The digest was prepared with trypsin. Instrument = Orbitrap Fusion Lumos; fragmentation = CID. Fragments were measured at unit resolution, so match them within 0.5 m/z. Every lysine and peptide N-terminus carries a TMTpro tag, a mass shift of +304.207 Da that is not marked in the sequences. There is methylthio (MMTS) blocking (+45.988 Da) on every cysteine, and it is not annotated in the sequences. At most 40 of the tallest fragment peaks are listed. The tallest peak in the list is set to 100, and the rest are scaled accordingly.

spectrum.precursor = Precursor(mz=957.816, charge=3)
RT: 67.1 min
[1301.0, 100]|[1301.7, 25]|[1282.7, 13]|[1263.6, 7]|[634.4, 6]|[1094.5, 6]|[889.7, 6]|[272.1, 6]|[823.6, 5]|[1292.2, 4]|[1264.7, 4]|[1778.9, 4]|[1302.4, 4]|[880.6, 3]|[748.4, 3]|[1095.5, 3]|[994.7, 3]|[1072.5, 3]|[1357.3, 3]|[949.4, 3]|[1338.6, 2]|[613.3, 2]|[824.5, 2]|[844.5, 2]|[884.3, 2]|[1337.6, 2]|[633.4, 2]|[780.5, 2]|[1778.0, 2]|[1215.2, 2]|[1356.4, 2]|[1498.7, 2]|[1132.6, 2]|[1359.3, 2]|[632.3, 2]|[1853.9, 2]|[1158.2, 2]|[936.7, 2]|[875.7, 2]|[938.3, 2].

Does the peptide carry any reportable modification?
Nope.

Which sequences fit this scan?
1. AEQDREVMPAQSMPLPTELGDPR	99%

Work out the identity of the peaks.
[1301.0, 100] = b21^2+|[1301.7, 25] = ?|[1282.7, 13] = ?|[1263.6, 7] = b8|[634.4, 6] = ?|[1094.5, 6] = y10|[889.7, 6] = b13^2+|[272.1, 6] = y2|[823.6, 5] = ?|[1292.2, 4] = ?|[1264.7, 4] = b8 M+1|[1778.9, 4] = ?|[1302.4, 4] = ?|[880.6, 3] = b13-18^2+|[748.4, 3] = b4|[1095.5, 3] = y10 M+1|[994.7, 3] = b15^2+|[1072.5, 3] = ?|[1357.3, 3] = ?|[949.4, 3] = ?|[1338.6, 2] = ?|[613.3, 2] = y11^2+|[824.5, 2] = ?|[844.5, 2] = ?|[884.3, 2] = y8|[1337.6, 2] = ?|[633.4, 2] = b3|[780.5, 2] = ?|[1778.0, 2] = ?|[1215.2, 2] = ?|[1356.4, 2] = ?|[1498.7, 2] = ?|[1132.6, 2] = b7|[1359.3, 2] = ?|[632.3, 2] = ?|[1853.9, 2] = ?|[1158.2, 2] = ?|[936.7, 2] = ?|[875.7, 2] = ?|[938.3, 2] = ?.

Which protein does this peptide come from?
Protein AHNAK2 (AHNAK2, Q8IVF2), residues 381 to 403.

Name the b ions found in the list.
b3, b4, b7, b8, b13, b15 and b21.

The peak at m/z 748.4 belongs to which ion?
m/z 748.4 is labelled b4, which refers to the first 4 residues (AEQD), charge 1+.